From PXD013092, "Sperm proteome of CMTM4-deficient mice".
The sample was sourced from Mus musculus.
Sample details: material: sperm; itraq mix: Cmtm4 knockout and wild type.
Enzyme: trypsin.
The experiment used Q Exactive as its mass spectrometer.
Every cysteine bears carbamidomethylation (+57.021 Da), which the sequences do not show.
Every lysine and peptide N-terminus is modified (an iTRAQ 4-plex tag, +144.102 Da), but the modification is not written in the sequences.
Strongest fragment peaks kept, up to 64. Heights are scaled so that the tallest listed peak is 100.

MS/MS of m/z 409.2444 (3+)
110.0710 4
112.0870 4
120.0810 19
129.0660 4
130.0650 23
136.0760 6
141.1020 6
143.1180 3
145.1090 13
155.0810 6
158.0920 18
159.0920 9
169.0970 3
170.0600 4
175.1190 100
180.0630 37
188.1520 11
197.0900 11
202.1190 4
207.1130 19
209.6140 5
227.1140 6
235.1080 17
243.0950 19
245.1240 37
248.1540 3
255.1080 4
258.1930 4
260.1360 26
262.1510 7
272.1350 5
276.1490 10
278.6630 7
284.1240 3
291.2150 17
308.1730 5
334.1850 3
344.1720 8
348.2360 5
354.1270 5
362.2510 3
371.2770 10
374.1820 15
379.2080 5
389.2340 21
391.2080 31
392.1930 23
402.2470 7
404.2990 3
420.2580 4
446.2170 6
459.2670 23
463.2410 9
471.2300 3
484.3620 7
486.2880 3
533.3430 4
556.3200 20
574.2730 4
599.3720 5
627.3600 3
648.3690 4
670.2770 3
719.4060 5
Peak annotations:
| m/z | ion |
|---|---|
| 175.1190 | y1 +R |
| 402.2470 | y3 +IN |
| 459.2670 | y4 +G |
| 556.3200 | y5 +P |
| 278.6630 | y5²⁺ |
| 627.3600 | y6 +A |
| 276.1490 | b1 +M |
| 389.2340 | b2 +I |
| 486.2880 | b3 +P |
| 599.3720 | b4 +I |
| 158.0920 | y1-NH3 |
| 272.1350 | y2-NH3 |
| 248.1540 | a1 |
| 112.0870 | imm(R-NH3) |
| 145.1090 | intact tag |
Possible identities:
* MIPIAPGINR (0.99)
Chemical formula: C52[13C]3H96N15[15N]O13S
Calculated mass: 1224.7134 Da
Error: -1.7 ppm
Matched intensity: 33%
Protein's organism: Mus musculus
Observed mass: 1224.711 Da